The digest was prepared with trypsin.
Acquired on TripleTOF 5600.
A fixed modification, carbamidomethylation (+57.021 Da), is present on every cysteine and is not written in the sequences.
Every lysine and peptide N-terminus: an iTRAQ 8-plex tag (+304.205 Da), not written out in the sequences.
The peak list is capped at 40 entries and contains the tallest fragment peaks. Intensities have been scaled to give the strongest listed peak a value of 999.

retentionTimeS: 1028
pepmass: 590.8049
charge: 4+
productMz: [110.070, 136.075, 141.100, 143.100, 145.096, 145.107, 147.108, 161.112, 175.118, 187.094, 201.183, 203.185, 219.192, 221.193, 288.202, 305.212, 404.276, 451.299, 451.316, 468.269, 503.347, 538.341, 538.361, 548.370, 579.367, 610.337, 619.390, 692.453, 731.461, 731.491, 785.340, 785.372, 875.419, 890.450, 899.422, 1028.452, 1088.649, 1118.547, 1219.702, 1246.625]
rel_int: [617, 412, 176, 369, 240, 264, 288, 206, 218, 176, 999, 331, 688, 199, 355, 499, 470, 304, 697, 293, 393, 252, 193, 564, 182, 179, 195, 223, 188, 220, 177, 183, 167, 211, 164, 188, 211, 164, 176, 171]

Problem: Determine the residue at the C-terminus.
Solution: Lysine (K)

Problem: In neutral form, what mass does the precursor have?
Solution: The m/z less the proton mass (1.00728), all multiplied by 4, is 2359.190 Da.

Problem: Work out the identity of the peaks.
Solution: y1 +K (451.316), y2 +Q (579.367), y3 +L (692.453), y7 (1088.649), y8^2 +M (610.337), b1 +Y (468.269), b4 +SDD (785.372), b5 +N (899.422), b6 +E (1028.452), immonium H (110.070), immonium Y (136.075), whole tag (305.212)

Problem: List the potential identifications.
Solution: {"YSDDNELMTASHLQK": "near certain, 99%"}

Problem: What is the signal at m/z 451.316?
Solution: m/z: 451.316 | Ion: y1 | Description: the last residue (K), charge 1+

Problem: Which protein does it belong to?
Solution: Phosphoinositide phospholipase C (Ahy_B07g087965, A0A444YDD7), residues 35 to 49 (shared; other genes: 1).